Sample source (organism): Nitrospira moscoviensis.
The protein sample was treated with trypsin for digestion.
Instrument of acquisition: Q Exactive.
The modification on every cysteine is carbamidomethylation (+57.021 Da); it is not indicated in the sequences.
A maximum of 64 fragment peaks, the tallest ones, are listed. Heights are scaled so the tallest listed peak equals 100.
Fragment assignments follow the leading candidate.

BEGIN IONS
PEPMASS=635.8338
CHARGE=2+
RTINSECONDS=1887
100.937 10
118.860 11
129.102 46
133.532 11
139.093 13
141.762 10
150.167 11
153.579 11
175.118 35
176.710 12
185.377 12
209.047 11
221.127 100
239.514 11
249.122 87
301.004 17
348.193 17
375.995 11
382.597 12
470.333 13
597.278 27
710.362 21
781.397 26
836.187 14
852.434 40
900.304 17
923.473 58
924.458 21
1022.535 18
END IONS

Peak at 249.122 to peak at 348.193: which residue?
The spacing of 99.071 matches valine (V), whose residue mass is 99.068.

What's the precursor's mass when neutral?
Neutral mass: 1269.653 Da; formula: (m/z − 1.00728) × 2.

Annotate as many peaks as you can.
175.118 = y1, 221.127 = a2, 249.122 = b2, 348.193 = b3, 597.278 = y5, 710.362 = y6, 781.397 = y7, 852.434 = y8, 923.473 = y9, 1022.535 = y10

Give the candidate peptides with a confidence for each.
TFVAAALNGNHR
Confidence: very high

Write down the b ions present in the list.
b2 and b3.